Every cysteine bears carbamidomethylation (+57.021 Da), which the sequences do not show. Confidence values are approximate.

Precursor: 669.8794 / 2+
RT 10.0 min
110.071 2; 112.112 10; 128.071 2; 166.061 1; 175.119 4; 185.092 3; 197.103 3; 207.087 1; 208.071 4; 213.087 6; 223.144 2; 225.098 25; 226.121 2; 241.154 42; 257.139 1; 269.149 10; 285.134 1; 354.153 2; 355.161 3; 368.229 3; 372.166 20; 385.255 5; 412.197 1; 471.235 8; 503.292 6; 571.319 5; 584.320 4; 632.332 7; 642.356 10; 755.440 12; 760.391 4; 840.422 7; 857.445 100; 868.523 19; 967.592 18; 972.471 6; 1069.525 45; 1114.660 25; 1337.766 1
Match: SHFVLIAGEPLR
Estimated confidence: firm
Lower-ranked matches: none
Mods: none
Monoisotopic mass: 1337.7456 Da
Intensity explained: 39%
Cleavages seen: 8 of 11
Neutral mass: 1337.744 Da
Order not fixed by the main ion series: S1-H2, G8-E9, P10-L11
Marked peaks:
110.071 2 H immonium; 112.112 10 none; 128.071 2 none; 166.061 1 none; 175.119 4 y1; 185.092 3 none; 197.103 3 a2; 207.087 1 b2-H2O; 208.071 4 none; 213.087 6 none; 223.144 2 none; 225.098 25 b2; 226.121 2 none; 241.154 42 none; 257.139 1 none; 269.149 10 none; 285.134 1 none; 354.153 2 b3-H2O; 355.161 3 int. AGEP; 368.229 3 y3-NH3; 372.166 20 b3; 385.255 5 y3; 412.197 1 none; 471.235 8 b4; 503.292 6 none; 571.319 5 y5; 584.320 4 b5; 632.332 7 none; 642.356 10 y6; 755.440 12 y7; 760.391 4 none; 840.422 7 none; 857.445 100 none; 868.523 19 y8; 967.592 18 y9; 972.471 6 none; 1069.525 45 none; 1114.660 25 y10; 1337.766 1 none

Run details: Proteolysis was carried out with trypsin. Data acquired on Orbitrap Fusion Lumos.